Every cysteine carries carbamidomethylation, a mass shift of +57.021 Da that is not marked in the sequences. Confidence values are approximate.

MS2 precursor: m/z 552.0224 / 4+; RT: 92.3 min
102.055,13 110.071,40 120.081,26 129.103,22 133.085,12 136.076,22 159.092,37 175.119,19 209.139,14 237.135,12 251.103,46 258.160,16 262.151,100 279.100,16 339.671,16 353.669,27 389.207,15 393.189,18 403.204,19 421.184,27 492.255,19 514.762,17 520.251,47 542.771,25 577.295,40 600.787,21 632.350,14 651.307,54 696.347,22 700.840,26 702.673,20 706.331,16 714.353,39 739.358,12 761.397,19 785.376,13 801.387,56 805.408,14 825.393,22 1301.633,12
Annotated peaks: 175.119 y1+ | 262.151 y2+ | 577.295 y5+ | 714.353 y6+ | 801.387 y7+ | 514.762 y9++ | 600.787 y11++ | 1301.633 y12+ | 651.307 y12++ | 700.840 y13++ | 702.673 y19+++ | 520.251 b5+ | 805.408 b7+ | 403.204 b7++ | 696.347 y6-H2O+ | 785.376 y14-NH3++ | 492.255 a5+ | 209.139 internal-HV-CO | 237.135 internal-HV | 421.184 internal-PEGH | 706.331 internal-PEGHVW | 102.055 Imm-E | 110.071 Imm-H | 159.092 Imm-W
Call: VPEGHVWVTGDNLSHSLDSR [0.98]
Mods: none | Monoisotopic mass: 2204.0610 Da | Error: -0.2 ppm | Explained intensity: 68% | Bond coverage: 11 of 19 | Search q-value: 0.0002 | From protein: Mitochondrial inner membrane protease subunit 1 (IMP1, P28627) | Position in protein: 121-140 | Taxon: Saccharomyces cerevisiae | Measured neutral mass: 2204.060 Da

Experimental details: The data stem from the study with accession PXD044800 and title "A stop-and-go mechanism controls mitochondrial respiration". Species sampled: Saccharomyces cerevisiae. Sample conditions: material: mitochondria. Enzyme used for proteolysis: trypsin. Instrument for these spectra: Orbitrap Exploris 480.